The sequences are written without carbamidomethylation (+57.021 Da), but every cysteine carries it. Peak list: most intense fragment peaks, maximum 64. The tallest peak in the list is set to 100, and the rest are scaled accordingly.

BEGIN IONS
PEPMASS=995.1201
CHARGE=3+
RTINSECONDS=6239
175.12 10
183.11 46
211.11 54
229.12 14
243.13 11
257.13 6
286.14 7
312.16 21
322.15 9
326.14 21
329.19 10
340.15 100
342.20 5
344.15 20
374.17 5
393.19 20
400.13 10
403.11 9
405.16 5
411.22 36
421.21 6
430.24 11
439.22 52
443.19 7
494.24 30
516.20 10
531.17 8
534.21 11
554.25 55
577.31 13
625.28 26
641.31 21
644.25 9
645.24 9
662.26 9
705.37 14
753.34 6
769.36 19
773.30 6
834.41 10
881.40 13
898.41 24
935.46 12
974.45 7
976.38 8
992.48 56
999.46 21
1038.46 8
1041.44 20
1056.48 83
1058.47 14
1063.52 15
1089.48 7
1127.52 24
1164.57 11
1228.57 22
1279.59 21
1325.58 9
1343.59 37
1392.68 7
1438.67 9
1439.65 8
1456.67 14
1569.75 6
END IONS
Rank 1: (pyro)-QVEVDAQQCMLEILDTAGTEQFTAM(ox)R
Certainty: 0.99
Alternatives: none
Calculated mass: 2982.3409 Da; Share of listed intensity explained: 91%; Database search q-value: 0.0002; Order taken from the database: Q1-V2, M10-E12
Annotated peaks:
175.12: y1
322.15: y2
393.19: y3
494.24: y4
641.31: y5
769.36: y6
898.41: y7
999.46: y8
1056.48: y9
1127.52: y10
1228.57: y11
1343.59: y12
1456.67: y13
1569.75: y14
211.11: b2
340.15: b3
439.22: b4
554.25: b5
625.28: b6
753.34: b7
881.40: b8
1041.44: b9
329.19: y3-64
430.24: y4-64
577.31: y5-64
705.37: y6-64
834.41: y7-64
935.46: y8-64
992.48: y9-64
1038.46: y9-18
1063.52: y10-64
1164.57: y11-64
1279.59: y12-64
1325.58: y12-18
1392.68: y13-64
1438.67: y13-18
1439.65: y13-17
421.21: b4-18
183.11: a2
312.16: a3
411.22: a4
229.12: int(VE)
243.13: int(LE)
257.13: int(QQ)
286.14: int(VDA)
326.14: int(EVD-18)
342.20: int(ILD)
344.15: int(EVD)
374.17: int(MLE)
405.16: int(CML)
443.19: int(DAQQ)
534.21: int(CMLE)

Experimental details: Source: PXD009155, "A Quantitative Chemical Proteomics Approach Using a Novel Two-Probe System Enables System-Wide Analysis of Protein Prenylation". Organisms in this study: Homo sapiens and Mus musculus. Enzyme: trypsin. Instrument = Q Exactive.